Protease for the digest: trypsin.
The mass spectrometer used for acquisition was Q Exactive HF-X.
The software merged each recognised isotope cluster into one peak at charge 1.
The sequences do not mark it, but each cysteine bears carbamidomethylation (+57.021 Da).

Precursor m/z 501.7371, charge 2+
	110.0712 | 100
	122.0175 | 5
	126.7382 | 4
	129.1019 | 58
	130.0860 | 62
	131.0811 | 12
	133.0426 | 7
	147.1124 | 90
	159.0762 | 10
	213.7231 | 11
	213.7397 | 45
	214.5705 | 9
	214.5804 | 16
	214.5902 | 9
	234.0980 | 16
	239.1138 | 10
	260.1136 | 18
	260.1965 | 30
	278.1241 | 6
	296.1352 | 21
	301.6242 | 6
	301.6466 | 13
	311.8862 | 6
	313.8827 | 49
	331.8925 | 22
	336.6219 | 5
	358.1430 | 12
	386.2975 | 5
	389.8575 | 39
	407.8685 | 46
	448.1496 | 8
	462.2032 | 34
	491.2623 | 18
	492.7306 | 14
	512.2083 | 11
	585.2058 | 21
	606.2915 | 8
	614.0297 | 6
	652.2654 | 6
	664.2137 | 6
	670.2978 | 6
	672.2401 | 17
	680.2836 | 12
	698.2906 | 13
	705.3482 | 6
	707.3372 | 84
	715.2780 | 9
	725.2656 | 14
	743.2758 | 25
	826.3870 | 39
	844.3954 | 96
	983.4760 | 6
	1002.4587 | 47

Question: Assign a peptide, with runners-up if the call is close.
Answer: GTHTDCAIK
Match confidence: 99%

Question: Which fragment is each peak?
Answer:
147.1124: y1
260.1965: y2
491.2623: y4
606.2915: y5
707.3372: y6
844.3954: y7
159.0762: b2
296.1352: b3
512.2083: b5
672.2401: b6
336.6219: b6^2
743.2758: b7
129.1019: y1-H2O
130.0860: y1-NH3
826.3870: y7-H2O
278.1241: b3-H2O
725.2656: b7-H2O
131.0811: a2
715.2780: a7
492.7306: p-H2O^2
1002.4587: p
239.1138: internal-TH
448.1496: internal-TDCA
110.0712: immonium H
133.0426: immonium C(cam)

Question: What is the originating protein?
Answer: Collagen alpha-1(VI) chain (col6a1, Q801S8), residues 151 to 159 (shared; other genes: 2).